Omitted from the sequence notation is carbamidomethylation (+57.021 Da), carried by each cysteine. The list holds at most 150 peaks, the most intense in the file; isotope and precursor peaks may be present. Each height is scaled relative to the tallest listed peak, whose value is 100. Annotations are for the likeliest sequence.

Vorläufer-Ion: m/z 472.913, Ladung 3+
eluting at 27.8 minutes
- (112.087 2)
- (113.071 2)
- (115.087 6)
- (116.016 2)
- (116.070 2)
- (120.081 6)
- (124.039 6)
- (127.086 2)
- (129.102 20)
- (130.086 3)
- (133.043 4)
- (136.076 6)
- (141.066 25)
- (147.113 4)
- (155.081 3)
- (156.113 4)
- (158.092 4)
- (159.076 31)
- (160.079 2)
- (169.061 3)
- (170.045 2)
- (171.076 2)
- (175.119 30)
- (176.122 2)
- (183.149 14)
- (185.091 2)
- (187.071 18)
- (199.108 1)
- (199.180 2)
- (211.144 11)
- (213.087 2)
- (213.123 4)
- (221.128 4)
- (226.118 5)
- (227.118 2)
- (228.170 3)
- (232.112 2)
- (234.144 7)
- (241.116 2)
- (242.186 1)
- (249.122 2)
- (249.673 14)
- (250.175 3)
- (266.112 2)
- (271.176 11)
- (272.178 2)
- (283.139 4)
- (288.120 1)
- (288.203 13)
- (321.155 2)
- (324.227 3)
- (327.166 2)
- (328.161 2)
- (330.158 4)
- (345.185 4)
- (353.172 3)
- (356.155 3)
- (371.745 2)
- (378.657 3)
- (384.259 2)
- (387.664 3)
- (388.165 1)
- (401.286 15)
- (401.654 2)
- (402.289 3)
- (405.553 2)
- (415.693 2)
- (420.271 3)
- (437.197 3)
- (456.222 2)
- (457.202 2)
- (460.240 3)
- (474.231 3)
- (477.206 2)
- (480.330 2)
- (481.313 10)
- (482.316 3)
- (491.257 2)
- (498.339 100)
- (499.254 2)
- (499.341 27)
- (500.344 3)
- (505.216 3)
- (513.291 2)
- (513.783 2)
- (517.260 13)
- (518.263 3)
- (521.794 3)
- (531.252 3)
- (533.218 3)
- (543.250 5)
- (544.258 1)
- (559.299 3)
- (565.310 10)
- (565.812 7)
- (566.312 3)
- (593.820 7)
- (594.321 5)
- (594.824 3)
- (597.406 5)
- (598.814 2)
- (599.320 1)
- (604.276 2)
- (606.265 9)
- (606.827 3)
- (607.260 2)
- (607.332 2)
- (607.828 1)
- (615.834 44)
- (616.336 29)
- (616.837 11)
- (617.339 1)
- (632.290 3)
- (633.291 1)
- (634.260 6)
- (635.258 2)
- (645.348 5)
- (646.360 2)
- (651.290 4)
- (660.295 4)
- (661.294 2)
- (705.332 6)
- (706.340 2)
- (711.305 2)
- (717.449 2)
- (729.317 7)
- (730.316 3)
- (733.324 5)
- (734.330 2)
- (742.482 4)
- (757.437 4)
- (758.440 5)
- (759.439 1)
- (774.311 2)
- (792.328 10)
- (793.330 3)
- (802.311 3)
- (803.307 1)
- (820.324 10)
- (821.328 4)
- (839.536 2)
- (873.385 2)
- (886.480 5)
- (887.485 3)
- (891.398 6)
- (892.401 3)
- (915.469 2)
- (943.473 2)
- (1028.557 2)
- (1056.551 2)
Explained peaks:
- Imm-R-NH3, 112.087
- Imm-C(cam), 133.043
- y1-NH3, 158.092
- a2, 159.076
- a2 isotope, 160.079
- b2-H2O, 169.061
- y1, 175.119
- y1 isotope, 176.122
- int. PI-CO, 183.149
- b2, 187.071
- int. PI, 211.144
- y4++, 249.673
- y4++ isotope, 250.175
- y2-NH3, 271.176
- y2-NH3 isotope, 272.178
- b3, 288.120
- y2, 288.203
- int. PIL, 324.227
- int. TSR, 345.185
- y3-NH3, 384.259
- y3, 401.286
- y3 isotope, 402.289
- int. ETSR, 474.231
- y4-H2O, 480.330
- y4-NH3, 481.313
- y4-NH3 isotope, 482.316
- y4, 498.339
- y4 isotope, 499.341
- y4 2nd isotope, 500.344
- y8++, 521.794
- b5, 531.252
- y9++, 565.310
- y9++ isotope, 565.812
- y9++ 2nd isotope, 566.312
- y5, 597.406
- y10-H2O++, 606.827
- y10-H2O++ isotope, 607.332
- y10++, 615.834
- y10++ isotope, 616.336
- y10++ 2nd isotope, 616.837
- y10++ 3rd isotope, 617.339
- b6, 660.295
- b6 isotope, 661.294
- y6, 757.437
- a7, 792.328
- a7 isotope, 793.330
- b7-H2O, 802.311
- b7-H2O isotope, 803.307
- b7, 820.324
- b7 isotope, 821.328
- y7, 886.480
- y7 isotope, 887.485
Best hit: GETSRECVPILR (prob. 0.99)
Modified residues: only the fixed ones
Calculated monoisotopic mass: 1415.7191 Da
Intensity explained: 60%
Stretches of unproven order: G1-E2

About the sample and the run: The sample: run type: standard. Fragmentation mode: HCD. The peptides are synthetic standards.